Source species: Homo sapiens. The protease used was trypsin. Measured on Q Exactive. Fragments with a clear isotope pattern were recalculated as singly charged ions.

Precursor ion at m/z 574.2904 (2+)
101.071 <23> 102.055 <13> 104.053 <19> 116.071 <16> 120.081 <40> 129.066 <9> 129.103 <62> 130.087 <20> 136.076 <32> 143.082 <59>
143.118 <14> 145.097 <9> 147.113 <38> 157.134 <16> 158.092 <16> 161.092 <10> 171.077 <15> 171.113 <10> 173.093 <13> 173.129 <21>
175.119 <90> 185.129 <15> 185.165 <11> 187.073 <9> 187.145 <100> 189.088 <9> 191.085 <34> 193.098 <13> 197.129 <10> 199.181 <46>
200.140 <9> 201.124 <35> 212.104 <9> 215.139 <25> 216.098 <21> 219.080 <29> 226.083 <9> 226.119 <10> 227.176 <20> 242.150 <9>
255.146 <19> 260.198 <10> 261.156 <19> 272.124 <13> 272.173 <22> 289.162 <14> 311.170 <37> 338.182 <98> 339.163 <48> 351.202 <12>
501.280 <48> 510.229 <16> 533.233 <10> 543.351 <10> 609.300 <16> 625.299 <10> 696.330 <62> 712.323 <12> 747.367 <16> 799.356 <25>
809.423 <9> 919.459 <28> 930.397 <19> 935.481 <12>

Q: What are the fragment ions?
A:
| m/z | ion |
|---|---|
| 175.119 | y1 |
| 338.182 | y2 |
| 510.229 | y4 |
| 609.300 | y5 |
| 696.330 | y6 |
| 809.423 | y7 |
| 226.083 | b2 |
| 339.163 | b3 |
| 158.092 | y1-NH3 |
| 311.170 | a3 |
| 272.124 | int(VGD) |
| 101.071 | imm(Q) |
| 136.076 | imm(Y) |

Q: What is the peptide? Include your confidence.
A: (-17.03)-QNLLSVGDYR (confidence 0.99)

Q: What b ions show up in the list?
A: b2 and b3.

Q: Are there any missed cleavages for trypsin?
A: Zero.

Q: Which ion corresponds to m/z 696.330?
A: m/z 696.330 corresponds to y6, i.e. the last 6 residues (SVGDYR), charge 1+.

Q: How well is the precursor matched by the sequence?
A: Error -0.6 ppm vs. calculated m/z 574.2907.